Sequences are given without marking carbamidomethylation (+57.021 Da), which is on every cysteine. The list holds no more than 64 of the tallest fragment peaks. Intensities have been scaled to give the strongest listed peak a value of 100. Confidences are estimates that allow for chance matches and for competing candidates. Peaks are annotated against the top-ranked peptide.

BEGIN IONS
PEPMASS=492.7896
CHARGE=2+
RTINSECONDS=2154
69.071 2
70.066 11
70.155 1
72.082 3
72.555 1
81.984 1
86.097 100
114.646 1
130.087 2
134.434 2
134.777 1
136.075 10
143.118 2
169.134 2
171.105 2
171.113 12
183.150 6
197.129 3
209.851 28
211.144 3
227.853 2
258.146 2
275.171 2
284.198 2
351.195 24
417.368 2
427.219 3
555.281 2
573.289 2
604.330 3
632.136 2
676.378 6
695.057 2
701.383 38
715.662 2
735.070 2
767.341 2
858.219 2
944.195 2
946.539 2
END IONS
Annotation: 275.171 is y_2 +QK | 604.330 is y_5 +LSE | 701.383 is y_6 +P | 351.195 is y_6 2+ | 171.113 is b_2 +LG | 284.198 is b_3 +I | 130.087 is y_1-NH3 | 258.146 is y_2-NH3 | 143.118 is a_2 | 183.150 is int IP-CO | 211.144 is int IP | 427.219 is int PLSE | 555.281 is int PLSEQ | 70.066 is Imm-P | 86.097 is Imm-L/I
Leading candidate: LGIPLSEQK
Confidence: highly likely
PTMs: none; Elemental formula: C44H77N11O14; Precursor mass error: -0.5 ppm; Protein: Iron-sulfur cluster assembly SufBD family protein slr0074 (slr0074, Q55790); Position in protein: 111-119; Protein's organism: Synechocystis sp.; Neutral mass: 983.565 Da

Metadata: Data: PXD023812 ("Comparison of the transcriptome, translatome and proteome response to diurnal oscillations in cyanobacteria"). The sample analysed here came from Synechocystis sp. PCC 6803 substr. GT-I. Sample details: strain: PCC 6803 substrain GT-I; material: cells; medium: BG-11; setting: turbidostat photobioreactor, artificial day-night light regime, 7% CO2. The proteins were cleaved with trypsin. The peptide ions were fragmented by HCD; the mass spectrometer was Q Exactive HF.